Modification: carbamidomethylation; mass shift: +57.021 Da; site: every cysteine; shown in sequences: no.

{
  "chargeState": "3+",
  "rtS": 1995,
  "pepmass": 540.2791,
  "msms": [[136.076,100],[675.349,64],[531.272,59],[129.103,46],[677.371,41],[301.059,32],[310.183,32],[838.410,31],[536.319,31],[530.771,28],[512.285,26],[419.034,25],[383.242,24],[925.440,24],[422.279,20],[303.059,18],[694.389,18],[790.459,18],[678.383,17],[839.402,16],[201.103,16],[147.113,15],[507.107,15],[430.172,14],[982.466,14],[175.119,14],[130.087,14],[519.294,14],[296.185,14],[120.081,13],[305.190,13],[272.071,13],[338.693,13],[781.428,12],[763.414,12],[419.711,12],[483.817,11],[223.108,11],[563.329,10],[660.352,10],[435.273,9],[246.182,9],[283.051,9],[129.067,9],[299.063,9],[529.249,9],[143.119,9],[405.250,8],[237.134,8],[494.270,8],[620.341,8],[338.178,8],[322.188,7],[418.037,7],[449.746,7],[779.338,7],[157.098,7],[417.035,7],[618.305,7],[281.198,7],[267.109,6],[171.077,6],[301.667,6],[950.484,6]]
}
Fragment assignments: 147.113 = y1 | 246.182 = y2 | 383.242 = y3 | 512.285 = y4 | 675.349 = y5 | 338.178 = y5++ | 838.410 = y6 | 419.711 = y6++ | 925.440 = y7 | 982.466 = y8 | 157.098 = b2 | 694.389 = b8 | 781.428 = b9 | 130.087 = y1-NH3 | 494.270 = y4-H2O | 422.279 = b5-H2O | 536.319 = b6-H2O | 620.341 = b7-NH3 | 677.371 = b8-NH3 | 763.414 = b9-H2O | 129.103 = a2 | 237.134 = internal-HV | 267.109 = internal-EH | 430.172 = internal-YEH | 136.076 = imm Y
Proposed peptides:
1. GVGLLNT(-18.01)GSYYEHVK - 55%

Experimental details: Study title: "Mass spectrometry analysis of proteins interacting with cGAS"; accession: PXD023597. Taxonomy: Homo sapiens. Sample conditions: strain: HEK293A; material: cell lysate immunoprecipitate; extract: S-protein agarose pull-down, SDS-PAGE gel slices, trypsin digest. The protein sample was treated with trypsin for digestion. Fragmentation by HCD; spectra measured on LTQ Orbitrap Elite.